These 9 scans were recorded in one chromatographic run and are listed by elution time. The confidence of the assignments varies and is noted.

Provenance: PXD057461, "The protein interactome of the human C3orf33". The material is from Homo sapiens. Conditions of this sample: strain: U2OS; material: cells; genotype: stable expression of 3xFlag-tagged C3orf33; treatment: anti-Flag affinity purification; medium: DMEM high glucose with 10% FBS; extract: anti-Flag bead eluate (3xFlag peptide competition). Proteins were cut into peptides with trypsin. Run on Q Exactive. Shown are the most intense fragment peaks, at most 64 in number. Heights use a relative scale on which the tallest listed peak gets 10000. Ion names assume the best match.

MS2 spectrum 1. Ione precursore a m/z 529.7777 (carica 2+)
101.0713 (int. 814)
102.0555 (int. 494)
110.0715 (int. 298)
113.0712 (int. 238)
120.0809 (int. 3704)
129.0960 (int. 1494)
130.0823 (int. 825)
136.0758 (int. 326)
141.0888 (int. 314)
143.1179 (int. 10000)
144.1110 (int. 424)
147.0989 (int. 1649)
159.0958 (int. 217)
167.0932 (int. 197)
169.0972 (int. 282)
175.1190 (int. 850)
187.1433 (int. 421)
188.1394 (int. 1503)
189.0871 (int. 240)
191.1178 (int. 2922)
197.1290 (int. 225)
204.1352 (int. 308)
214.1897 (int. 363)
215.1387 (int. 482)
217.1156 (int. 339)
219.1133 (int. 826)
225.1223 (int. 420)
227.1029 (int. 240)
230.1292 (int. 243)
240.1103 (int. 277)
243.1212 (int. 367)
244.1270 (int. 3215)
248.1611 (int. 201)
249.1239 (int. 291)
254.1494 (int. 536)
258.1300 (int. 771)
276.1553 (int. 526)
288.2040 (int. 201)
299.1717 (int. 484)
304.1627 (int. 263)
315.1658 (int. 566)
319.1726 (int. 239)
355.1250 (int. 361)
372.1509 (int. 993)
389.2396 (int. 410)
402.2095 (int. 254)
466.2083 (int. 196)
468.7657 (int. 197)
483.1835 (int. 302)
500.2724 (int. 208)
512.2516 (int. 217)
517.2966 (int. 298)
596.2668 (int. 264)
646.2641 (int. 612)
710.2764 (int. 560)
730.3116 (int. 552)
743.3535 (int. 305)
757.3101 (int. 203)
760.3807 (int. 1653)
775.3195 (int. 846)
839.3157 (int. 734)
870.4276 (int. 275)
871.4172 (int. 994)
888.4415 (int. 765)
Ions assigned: 276.1553 is y(2) +EK, 389.2396 is y(3) +L, 517.2966 is y(4) +Q, 760.3807 is y(6) +NE, 888.4415 is y(7) +Q, 299.1717 is b(2) +[Carbamidomethyl]-IQ, 500.2724 is y(4)-NH3, 743.3535 is y(6)-NH3, 870.4276 is y(7)-H2O, 871.4172 is y(7)-NH3, 143.1179 is a(1), 372.1509 is QNE internal, 101.0713 is imm Q, 102.0555 is imm E
ID: [Carbamidomethyl]-IQNEQLEK (0.75)

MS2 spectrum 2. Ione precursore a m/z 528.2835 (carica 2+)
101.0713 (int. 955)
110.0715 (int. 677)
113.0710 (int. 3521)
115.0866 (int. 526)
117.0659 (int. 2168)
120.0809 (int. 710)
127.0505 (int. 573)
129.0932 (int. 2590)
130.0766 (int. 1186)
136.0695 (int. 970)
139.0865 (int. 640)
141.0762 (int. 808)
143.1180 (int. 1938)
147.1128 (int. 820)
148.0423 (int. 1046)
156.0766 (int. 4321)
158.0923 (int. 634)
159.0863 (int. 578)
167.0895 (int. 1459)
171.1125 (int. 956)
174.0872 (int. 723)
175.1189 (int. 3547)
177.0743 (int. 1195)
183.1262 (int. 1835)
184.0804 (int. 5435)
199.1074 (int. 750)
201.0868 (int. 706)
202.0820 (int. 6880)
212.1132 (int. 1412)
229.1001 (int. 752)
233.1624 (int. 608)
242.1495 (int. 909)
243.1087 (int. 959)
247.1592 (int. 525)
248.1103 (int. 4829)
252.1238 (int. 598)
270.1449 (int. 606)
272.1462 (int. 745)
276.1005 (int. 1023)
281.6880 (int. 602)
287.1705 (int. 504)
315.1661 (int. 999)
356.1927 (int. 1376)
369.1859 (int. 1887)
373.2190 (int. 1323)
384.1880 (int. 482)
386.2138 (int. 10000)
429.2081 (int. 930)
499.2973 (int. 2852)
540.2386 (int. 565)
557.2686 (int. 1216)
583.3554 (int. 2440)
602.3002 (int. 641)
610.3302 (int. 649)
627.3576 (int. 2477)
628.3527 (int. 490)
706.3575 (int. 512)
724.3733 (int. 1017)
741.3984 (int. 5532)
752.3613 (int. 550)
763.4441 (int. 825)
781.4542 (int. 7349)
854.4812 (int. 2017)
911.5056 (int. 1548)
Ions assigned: 175.1189 is y(1) +R, 386.2138 is y(3) +PN, 499.2973 is y(4) +I, 627.3576 is y(5) +Q, 741.3984 is y(6) +N, 854.4812 is y(7) +L, 911.5056 is y(8) +G, 202.0820 is b(2) +[Carbamidomethyl]-SG, 315.1661 is b(3) +L, 429.2081 is b(4) +N, 557.2686 is b(5) +Q, 158.0923 is y(1)-NH3, 369.1859 is y(3)-NH3, 610.3302 is y(5)-NH3, 724.3733 is y(6)-NH3, 540.2386 is b(5)-NH3, 117.0659 is a(1), 174.0872 is a(2), 287.1705 is a(3), 143.1180 is GL-CO internal, 171.1125 is GL internal, 242.1495 is QI internal, 243.1087 is NQ internal, 356.1927 is LNQ internal, 101.0713 is imm Q
ID: [Carbamidomethyl]-SGLNQIPNR (0.80)

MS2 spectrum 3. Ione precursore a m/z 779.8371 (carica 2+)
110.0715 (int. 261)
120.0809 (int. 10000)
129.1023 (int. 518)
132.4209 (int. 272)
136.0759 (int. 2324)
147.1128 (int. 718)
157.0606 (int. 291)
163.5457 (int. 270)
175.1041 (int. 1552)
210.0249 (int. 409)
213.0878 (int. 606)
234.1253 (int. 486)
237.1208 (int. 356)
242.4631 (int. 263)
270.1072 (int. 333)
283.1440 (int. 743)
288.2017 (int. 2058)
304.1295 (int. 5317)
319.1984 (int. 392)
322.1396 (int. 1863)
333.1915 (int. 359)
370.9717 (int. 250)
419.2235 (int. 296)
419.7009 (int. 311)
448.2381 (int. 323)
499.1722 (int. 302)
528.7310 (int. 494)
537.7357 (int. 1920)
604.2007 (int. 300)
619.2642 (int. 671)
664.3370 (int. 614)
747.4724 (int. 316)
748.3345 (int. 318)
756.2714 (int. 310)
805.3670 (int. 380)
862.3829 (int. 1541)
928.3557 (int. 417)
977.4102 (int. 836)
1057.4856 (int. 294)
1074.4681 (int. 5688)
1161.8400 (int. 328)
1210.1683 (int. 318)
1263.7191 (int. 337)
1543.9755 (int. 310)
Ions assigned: 147.1128 is y(1) +K, 319.1984 is y(3) +TA, 448.2381 is y(4) +E, 748.3345 is y(6) +D[Carbamidomethyl]Q, 805.3670 is y(7) +G, 862.3829 is y(8) +G, 977.4102 is y(9) +D, 1074.4681 is y(10) +P, 537.7357 is y(10)^2, 619.2642 is y(11)^2 +Y, 322.1396 is b(3) +SSF, 129.1023 is y(1)-H2O, 528.7310 is y(10)-H2O^2, 157.0606 is b(2)-H2O, 304.1295 is b(3)-H2O, 213.0878 is PD internal, 270.1072 is PDG internal, 499.1722 is PDGGD[Carbamidomethyl] internal, 120.0809 is imm F, 136.0759 is imm Y
ID: SSFYPDGGD[Carbamidomethyl]QETAK (0.65); or SSFYPDGGDQE[Carbamidomethyl]TAK (0.05)

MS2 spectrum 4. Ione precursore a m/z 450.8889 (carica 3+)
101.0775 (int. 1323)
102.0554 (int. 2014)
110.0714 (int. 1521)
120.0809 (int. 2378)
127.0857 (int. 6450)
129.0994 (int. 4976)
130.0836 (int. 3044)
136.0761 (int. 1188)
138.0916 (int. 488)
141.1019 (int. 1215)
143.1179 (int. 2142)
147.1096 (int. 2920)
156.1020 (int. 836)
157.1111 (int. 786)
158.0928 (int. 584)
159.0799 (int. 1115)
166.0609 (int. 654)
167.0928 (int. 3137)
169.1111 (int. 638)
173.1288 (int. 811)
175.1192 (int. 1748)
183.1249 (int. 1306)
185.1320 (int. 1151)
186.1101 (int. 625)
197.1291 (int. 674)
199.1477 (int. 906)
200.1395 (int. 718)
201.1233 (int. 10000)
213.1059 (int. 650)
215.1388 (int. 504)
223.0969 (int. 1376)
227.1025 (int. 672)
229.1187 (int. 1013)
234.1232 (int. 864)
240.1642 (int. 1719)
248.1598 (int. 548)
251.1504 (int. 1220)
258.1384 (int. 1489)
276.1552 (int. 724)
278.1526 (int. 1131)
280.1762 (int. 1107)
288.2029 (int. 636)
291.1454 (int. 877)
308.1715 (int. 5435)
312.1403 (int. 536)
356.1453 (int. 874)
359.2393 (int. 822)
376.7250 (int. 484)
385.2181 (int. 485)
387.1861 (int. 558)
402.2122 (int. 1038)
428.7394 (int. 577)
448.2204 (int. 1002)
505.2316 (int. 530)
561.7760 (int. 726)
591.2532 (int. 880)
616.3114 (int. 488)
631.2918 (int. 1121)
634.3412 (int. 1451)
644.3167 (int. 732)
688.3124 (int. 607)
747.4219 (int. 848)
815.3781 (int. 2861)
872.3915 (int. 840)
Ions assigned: 276.1552 is y(2) +EK, 631.2918 is y(5) +PEE, 815.3781 is y(7) +PS, 505.2316 is y(8)^2 +H[Carbamidomethyl], 561.7760 is y(9)^2 +L, 229.1187 is b(2) +DL, 387.1861 is y(3)-H2O, 201.1233 is a(2), 356.1453 is PEE internal, 102.0554 is imm E, 110.0714 is imm H
ID: DLLH[Carbamidomethyl]PSPEEEK (0.65); or DLLHPSPE[Carbamidomethyl]EEK (0.10)

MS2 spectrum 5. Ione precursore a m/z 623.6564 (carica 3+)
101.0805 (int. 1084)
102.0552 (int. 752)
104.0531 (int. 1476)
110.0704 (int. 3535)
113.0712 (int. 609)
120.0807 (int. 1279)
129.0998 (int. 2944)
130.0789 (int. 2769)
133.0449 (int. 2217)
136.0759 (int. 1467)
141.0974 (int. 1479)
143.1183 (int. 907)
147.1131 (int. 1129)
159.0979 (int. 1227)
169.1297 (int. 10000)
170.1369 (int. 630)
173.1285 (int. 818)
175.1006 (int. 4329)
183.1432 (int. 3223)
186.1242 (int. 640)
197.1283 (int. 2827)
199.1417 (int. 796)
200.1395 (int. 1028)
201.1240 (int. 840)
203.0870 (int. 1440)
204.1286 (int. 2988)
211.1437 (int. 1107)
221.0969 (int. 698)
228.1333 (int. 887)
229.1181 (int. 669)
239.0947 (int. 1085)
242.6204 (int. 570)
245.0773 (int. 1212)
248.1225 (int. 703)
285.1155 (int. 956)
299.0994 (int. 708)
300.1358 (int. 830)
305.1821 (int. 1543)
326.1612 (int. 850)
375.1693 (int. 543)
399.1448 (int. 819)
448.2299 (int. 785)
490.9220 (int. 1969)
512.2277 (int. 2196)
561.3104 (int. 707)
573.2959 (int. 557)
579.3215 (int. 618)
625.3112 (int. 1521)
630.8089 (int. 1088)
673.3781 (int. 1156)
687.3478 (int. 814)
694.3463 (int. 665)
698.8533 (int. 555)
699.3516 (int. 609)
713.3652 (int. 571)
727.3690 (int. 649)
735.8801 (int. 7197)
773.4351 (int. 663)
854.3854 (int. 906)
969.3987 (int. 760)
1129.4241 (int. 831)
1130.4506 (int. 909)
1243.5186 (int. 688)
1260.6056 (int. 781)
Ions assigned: none
ID: not identified

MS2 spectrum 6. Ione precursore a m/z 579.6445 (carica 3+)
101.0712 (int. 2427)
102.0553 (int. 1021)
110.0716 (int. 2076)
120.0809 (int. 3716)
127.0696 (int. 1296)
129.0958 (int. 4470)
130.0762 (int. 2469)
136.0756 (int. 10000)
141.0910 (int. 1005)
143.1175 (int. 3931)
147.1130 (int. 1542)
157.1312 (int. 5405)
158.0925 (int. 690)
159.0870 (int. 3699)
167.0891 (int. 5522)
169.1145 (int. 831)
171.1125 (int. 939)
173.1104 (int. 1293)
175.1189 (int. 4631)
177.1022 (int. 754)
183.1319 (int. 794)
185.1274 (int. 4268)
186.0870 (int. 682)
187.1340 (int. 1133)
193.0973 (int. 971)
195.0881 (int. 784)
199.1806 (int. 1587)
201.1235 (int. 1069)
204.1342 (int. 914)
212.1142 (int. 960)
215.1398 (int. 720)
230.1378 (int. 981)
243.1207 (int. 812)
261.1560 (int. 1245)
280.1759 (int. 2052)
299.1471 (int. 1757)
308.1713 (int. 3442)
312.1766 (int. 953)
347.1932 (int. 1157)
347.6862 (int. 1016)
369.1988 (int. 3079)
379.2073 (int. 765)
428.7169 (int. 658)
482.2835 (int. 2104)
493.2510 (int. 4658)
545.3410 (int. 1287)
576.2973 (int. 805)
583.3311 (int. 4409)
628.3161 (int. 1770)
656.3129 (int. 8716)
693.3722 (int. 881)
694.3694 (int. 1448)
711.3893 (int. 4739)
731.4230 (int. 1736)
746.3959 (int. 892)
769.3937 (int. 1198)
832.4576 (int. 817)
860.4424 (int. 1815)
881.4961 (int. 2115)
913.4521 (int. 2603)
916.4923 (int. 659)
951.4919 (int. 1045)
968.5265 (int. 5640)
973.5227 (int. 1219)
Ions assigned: 175.1189 is y(1) +R, 312.1766 is y(2) +H, 369.1988 is y(3) +G, 482.2835 is y(4) +I, 583.3311 is y(5) +T, 711.3893 is y(6) +Q, 881.4961 is y(8) +GI, 968.5265 is y(9) +S, 308.1713 is b(2) +H[Carbamidomethyl]I, 379.2073 is b(3) +A, 493.2510 is b(4) +N, 656.3129 is b(5) +Y, 769.3937 is b(6) +I, 428.7169 is b(7)^2 +S, 913.4521 is b(8) +G, 158.0925 is y(1)-NH3, 693.3722 is y(6)-H2O, 694.3694 is y(6)-NH3, 347.1932 is y(6)-H2O^2, 347.6862 is y(6)-NH3^2, 951.4919 is y(9)-NH3, 280.1759 is a(2), 628.3161 is a(5), 143.1175 is GI-CO internal, 171.1125 is GI internal, 185.1274 is IA internal, 186.0870 is AN internal, 195.0881 is GH internal, 201.1235 is IS internal, 215.1398 is TI internal, 101.0712 is imm Q, 110.0716 is imm H, 136.0756 is imm Y
ID: H[Carbamidomethyl]IANYISGIQTIGHR (0.55); or [Carbamidomethyl]-HIANYISGIQTIGHR (0.35)

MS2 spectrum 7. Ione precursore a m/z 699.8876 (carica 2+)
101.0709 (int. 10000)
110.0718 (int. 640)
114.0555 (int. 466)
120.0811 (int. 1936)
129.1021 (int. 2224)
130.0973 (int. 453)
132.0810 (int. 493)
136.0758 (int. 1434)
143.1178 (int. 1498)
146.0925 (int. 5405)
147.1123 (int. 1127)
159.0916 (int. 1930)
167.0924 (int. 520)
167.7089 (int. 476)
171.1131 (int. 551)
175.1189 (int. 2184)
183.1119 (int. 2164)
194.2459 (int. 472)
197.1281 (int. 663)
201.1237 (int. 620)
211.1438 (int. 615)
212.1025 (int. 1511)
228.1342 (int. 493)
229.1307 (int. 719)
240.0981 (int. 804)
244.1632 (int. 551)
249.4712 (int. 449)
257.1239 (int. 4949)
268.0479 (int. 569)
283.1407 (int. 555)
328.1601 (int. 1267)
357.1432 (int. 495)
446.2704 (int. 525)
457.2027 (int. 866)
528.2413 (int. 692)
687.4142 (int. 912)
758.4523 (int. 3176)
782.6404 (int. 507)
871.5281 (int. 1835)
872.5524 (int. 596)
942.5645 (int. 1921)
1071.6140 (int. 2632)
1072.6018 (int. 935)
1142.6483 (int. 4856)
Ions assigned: 175.1189 is y(1) +R, 446.2704 is y(4) +ASL, 687.4142 is y(6) +LQ, 758.4523 is y(7) +A, 871.5281 is y(8) +L, 942.5645 is y(9) +A, 1071.6140 is y(10) +E, 1142.6483 is y(11) +A, 257.1239 is b(2) +[Carbamidomethyl]-AQ, 328.1601 is b(3) +A, 457.2027 is b(4) +E, 528.2413 is b(5) +A, 240.0981 is b(2)-NH3, 101.0709 is a(1), 229.1307 is a(2), 183.1119 is SL-H2O internal, 201.1237 is SL internal
ID: [Carbamidomethyl]-AQAEALALQASLR (0.65)

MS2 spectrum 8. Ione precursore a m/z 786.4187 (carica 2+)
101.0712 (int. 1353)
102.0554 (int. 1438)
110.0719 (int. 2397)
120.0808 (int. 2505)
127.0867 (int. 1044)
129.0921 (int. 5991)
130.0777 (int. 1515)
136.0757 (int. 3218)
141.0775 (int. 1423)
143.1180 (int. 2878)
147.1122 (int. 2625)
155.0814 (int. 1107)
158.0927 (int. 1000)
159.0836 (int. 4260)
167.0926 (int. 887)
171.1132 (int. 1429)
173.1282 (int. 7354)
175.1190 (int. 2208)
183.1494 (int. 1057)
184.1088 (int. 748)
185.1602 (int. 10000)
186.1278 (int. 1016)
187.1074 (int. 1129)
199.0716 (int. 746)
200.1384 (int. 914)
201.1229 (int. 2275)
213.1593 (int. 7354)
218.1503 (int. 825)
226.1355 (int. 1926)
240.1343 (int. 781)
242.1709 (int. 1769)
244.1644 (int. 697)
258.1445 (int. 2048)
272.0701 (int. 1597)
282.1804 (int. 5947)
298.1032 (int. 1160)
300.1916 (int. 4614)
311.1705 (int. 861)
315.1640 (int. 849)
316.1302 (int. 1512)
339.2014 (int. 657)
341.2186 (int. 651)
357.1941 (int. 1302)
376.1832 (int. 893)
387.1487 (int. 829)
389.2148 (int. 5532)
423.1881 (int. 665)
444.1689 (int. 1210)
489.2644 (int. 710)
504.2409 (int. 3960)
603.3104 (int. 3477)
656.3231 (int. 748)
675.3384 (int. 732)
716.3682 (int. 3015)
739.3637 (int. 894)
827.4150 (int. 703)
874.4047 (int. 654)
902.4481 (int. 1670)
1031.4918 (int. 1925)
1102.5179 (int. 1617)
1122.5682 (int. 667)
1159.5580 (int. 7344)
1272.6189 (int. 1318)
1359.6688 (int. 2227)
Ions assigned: 147.1122 is y(1) +K, 218.1503 is y(2) +A, 389.2148 is y(4) +GN, 504.2409 is y(5) +D, 603.3104 is y(6) +V, 902.4481 is y(8) +E[Carbamidomethyl]I, 1031.4918 is y(9) +E, 1102.5179 is y(10) +A, 1159.5580 is y(11) +G, 1272.6189 is y(12) +I, 1359.6688 is y(13) +S, 213.1593 is b(2) +LV, 300.1916 is b(3) +S, 200.1384 is y(2)-H2O, 201.1229 is y(2)-NH3, 315.1640 is y(3)-NH3, 282.1804 is b(3)-H2O, 240.1343 is SIG-H2O internal, 258.1445 is SIG internal, 387.1487 is AEE[Carbamidomethyl] internal, 444.1689 is GAEE[Carbamidomethyl] internal, 102.0554 is imm E
ID: LVSIGAEE[Carbamidomethyl]IVDGNAK (0.65); or LVSIGAE[Carbamidomethyl]EIVDGNAK (0.10)

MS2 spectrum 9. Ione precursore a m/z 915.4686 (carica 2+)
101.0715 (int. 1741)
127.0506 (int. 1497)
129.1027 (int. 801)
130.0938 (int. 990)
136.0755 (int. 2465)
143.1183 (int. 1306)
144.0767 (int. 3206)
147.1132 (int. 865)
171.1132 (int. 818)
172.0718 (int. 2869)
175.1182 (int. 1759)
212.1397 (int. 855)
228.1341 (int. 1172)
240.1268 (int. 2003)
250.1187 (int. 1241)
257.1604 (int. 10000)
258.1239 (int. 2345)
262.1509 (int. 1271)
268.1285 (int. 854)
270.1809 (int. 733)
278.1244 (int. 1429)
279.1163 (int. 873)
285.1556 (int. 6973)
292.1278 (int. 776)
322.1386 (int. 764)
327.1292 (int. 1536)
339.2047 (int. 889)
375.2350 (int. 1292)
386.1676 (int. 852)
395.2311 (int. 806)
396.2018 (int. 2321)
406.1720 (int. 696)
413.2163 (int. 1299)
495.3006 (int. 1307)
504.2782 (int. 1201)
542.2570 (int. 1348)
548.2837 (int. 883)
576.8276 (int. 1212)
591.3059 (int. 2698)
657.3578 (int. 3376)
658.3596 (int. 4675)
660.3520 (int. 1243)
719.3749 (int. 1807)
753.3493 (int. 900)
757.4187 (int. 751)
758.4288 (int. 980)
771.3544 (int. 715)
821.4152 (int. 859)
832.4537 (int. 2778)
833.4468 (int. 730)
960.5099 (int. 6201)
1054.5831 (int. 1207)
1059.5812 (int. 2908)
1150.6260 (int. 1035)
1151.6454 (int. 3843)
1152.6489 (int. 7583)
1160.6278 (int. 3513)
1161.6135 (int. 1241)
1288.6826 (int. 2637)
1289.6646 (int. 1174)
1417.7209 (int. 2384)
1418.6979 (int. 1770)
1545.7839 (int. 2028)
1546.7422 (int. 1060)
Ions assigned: 175.1182 is y(1) +R, 262.1509 is y(2) +S, 375.2350 is y(3) +L, 504.2782 is y(4) +E, 591.3059 is y(5) +S, 719.3749 is y(6) +Q, 832.4537 is y(7) +L, 960.5099 is y(8) +Q, 1059.5812 is y(9) +V, 1160.6278 is y(10) +T, 1288.6826 is y(11) +Q, 1417.7209 is y(12) +E, 1545.7839 is y(13) +Q, 172.0718 is b(1) +[Carbamidomethyl]-N, 285.1556 is b(2) +L, 413.2163 is b(3) +Q, 542.2570 is b(4) +E, 771.3544 is b(6) +QT, 268.1285 is b(2)-NH3, 753.3493 is b(6)-H2O, 144.0767 is a(1), 257.1604 is a(2), 228.1341 is VQ internal, 386.1676 is QEQ internal, 101.0715 is imm Q
ID: [Carbamidomethyl]-NLQEQTVQLQSELSR (0.90)
Explained intensity: 51%
Residues the ladder does not order: none